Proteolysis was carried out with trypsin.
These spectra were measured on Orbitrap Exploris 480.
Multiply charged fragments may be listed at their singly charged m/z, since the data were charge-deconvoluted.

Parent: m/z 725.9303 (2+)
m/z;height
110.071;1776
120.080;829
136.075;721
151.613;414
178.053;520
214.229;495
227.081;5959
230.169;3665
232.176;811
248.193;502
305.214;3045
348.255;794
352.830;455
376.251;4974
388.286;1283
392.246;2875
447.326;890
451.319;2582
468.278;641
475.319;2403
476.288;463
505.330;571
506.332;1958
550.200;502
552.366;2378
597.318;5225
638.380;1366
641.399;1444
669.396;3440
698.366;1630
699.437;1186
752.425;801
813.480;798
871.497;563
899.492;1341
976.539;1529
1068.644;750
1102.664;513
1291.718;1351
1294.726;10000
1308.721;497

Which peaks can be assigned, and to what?
| m/z | ion |
|---|---|
| 451.319 | y1 |
| 552.366 | y2 |
| 699.437 | y3 |
| 813.480 | y4 |
| 976.539 | y5 |
| 376.251 | b1 |
| 475.319 | b2 |
| 638.380 | b3 |
| 752.425 | b4 |
| 899.492 | b5 |
| 348.255 | a1 |
| 447.326 | a2 |
| 871.497 | a5 |
| 120.080 | immonium F |
| 136.075 | immonium Y |
| 305.214 | intact tag |

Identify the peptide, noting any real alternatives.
{"[TMTpro]-AVYNFTK[TMTpro]": "99%"}

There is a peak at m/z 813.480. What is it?
That's y4 at m/z 813.480, in other words the last 4 residues (NFTK), charge 1+.

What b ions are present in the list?
b1, b2, b3, b4 and b5.

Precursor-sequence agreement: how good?
theoretical_mz=725.9311; error=-1.1 ppm.